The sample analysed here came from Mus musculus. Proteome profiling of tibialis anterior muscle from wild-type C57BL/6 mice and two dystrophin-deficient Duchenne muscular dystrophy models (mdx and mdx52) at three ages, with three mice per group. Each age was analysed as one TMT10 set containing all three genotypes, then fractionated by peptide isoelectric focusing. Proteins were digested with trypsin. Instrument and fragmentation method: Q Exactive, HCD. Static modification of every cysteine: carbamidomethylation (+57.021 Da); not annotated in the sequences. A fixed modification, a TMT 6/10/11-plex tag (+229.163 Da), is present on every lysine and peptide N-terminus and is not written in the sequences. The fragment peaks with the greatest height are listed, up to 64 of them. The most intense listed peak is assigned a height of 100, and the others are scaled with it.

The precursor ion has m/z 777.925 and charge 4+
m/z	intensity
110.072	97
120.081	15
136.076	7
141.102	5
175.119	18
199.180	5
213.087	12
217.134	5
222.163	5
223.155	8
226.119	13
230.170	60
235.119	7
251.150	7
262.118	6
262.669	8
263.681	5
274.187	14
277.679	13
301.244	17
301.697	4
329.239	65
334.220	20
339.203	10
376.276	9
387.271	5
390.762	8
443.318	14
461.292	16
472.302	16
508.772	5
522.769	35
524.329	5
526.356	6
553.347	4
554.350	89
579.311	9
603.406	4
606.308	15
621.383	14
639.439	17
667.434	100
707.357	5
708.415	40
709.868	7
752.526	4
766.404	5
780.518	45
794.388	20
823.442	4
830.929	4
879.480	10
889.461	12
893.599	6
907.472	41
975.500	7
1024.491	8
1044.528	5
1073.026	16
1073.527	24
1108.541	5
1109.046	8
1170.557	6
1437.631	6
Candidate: VPQLLIAPFKEEDEW[Dioxidation]DSPHIVR, 0.85; or other, 0.15
Mods: dioxidation on W15
Chemical formula: C137[13C]8H224N32[15N]2O41
Calculated monoisotopic mass: 3107.6697 Da
Intensity explained: 69%
Bond coverage: 15 of 21
Source protein: Prolyl 4-hydroxylase subunit alpha-2 (P4ha2, Q60716)
Protein positions: 321-342
Precursor neutral mass: 3107.671 Da
Fragment ions: {"immonium H": 110.072, "immonium F": 120.081, "y1+": 175.119, "internal HI-CO": 223.155, "internal PQ": 226.119, "cleaved tag": 230.170, "internal PH": 235.119, "internal HI": 251.150, "y4++": 262.669, "y2+": 274.187, "a1+": 301.244, "b1+": 329.239, "internal PQL": 339.203, "y3+": 387.271, "y4+": 524.329, "a3+": 526.356, "b3+": 554.350, "y5+": 621.383, "a4+": 639.439, "b4+": 667.434, "y6+": 708.415, "a5+": 752.526, "b5+": 780.518, "y7+": 823.442, "b6+": 893.599, "internal PFKEED": 975.500, "y14++": 1024.491, "y15++": 1073.026, "y15++ isotope": 1073.527, "y16++": 1108.541, "y16++ isotope": 1109.046, "y9+": 1170.557}